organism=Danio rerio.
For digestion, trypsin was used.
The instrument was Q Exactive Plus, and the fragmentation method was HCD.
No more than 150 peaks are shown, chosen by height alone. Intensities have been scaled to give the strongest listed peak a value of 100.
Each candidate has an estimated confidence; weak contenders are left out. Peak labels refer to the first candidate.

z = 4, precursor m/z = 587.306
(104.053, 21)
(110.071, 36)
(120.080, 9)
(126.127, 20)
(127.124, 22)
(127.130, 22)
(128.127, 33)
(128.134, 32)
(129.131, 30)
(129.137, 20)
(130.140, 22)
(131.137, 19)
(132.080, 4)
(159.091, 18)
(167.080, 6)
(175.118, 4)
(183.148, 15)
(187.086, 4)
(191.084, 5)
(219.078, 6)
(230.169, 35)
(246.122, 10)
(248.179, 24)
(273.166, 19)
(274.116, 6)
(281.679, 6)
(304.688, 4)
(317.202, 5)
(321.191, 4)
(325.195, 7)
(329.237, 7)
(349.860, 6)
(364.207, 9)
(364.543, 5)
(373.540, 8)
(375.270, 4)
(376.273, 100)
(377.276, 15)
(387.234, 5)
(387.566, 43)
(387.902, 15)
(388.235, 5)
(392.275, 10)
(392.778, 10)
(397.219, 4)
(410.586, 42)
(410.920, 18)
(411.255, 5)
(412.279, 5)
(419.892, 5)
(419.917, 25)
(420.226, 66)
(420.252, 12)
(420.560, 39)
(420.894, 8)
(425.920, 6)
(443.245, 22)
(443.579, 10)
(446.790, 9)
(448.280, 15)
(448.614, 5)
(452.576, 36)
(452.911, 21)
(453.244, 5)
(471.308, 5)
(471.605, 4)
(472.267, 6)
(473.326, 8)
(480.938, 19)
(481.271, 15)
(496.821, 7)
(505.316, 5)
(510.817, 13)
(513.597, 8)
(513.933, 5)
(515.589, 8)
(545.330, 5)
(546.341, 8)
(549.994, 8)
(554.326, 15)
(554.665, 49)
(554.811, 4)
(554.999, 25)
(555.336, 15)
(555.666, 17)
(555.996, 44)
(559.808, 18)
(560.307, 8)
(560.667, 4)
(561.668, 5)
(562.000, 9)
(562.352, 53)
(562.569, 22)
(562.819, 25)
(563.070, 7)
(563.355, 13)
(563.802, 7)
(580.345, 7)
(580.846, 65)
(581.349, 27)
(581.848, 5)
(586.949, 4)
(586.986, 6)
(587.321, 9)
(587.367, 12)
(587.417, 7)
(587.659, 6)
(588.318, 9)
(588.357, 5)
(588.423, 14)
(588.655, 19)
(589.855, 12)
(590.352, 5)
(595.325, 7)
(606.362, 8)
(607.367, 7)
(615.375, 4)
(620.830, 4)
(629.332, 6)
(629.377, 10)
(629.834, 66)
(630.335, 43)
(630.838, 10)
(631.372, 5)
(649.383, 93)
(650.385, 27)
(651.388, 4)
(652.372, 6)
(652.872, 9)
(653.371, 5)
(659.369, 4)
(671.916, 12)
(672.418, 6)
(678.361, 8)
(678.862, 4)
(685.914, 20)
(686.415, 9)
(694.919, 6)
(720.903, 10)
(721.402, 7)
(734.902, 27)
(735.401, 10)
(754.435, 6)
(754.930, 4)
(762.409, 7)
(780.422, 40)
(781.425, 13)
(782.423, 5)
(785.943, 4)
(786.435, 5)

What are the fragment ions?
376.27 y1 +K(tmt)
562.35 y2 +W
281.68 y2^2
649.38 y3 +S
325.20 y3^2
780.42 y4 +M
329.24 b1 +(tmt)-V
412.28 b3^2 +HK(tmt)
349.86 b5^3 +S(ph)G
559.81 b6^2 +A
373.54 b6^3
595.33 b7^2 +A
397.22 b7^3
545.33 y2-17
273.17 y2-17^2
631.37 y3-18
762.41 y4-18
448.28 b2-18
446.79 b4-98^2
510.82 b6-98^2
546.34 b7-98^2
629.83 b8-98^2
678.36 b9-98^2
734.90 b10-98^2
191.08 internal MS-28
219.08 internal MS
246.12 internal SW-28
274.12 internal SW
104.05 immonium M
110.07 immonium H
159.09 immonium W
230.17 cleaved tag
126.13 tag reporter
127.12 tag reporter
127.13 tag reporter
128.13 tag reporter
128.13 tag reporter
129.13 tag reporter
129.14 tag reporter
130.14 tag reporter
131.14 tag reporter
377.28 y1 isotope
560.31 b6^2 isotope
630.34 b8-98^2 isotope
630.84 b8-98^2 2nd isotope
650.39 y3 isotope
651.39 y3 2nd isotope
678.86 b9-98^2 isotope
735.40 b10-98^2 isotope
781.43 y4 isotope
782.42 y4 2nd isotope

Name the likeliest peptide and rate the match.
(tmt)-VHK(tmt)S(ph)GAAS(ph)PLMSWK(tmt) (confidence 99%)

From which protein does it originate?
Uncharacterized protein isoform X1 (LOC100001114, A0AC58ISR3), residues 73 to 86.

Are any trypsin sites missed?
Missed sites: 1, after K3.

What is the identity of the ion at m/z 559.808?
Ion b6^2 is the peak at m/z 559.808: the first 6 residues (VHKSGA), charge 2+.